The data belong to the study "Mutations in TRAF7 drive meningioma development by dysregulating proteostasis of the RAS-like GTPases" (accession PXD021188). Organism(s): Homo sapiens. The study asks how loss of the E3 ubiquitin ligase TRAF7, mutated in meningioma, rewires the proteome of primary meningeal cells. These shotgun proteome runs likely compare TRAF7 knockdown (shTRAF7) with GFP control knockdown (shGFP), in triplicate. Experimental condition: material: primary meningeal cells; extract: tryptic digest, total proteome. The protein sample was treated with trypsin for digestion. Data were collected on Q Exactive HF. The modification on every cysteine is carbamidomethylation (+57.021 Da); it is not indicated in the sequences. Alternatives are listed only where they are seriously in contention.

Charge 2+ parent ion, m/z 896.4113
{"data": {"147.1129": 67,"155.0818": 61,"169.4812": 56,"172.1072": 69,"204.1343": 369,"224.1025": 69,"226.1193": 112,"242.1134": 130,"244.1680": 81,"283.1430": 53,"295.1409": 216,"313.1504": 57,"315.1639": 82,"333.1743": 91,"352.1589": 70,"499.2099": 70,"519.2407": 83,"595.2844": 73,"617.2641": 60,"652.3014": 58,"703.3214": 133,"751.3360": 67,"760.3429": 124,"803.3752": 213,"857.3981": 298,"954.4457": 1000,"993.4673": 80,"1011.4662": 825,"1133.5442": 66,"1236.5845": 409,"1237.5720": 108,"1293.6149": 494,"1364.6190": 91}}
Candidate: GEPGSAGPQGPPGPSGEEGK (99%)
Theoretical neutral mass: 1790.8071 Da; Error: +0.5 ppm; Matched intensity: 83%; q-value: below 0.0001; Protein match: Collagen alpha-2(I) chain (COL1A2, P08123); Protein positions: 361-380; Taxon: Homo sapiens; Observed mass: 1790.808 Da; Residues whose order the peaks leave open: G1-E2, P3-S5, P8-Q9, P14-S15, G16-E17
Matched peaks: y1+ (147.1129) | y2+ (204.1343) | y3+ (333.1743) | y5+ (519.2407) | y7+ (703.3214) | y8+ (760.3429) | y9+ (857.3981) | y10+ (954.4457) | y11+ (1011.4662) | y13+ (1236.5845) | y14+ (1293.6149) | y15+ (1364.6190) | y18++ (803.3752) | b6+ (499.2099) | y3-H2O+ (315.1639) | y11-H2O+ (993.4673) | int. PG (155.0818) | int. PGS-H2O (224.1025) | int. PQ (226.1193) | int. PGS (242.1134) | int. PGSA (313.1504)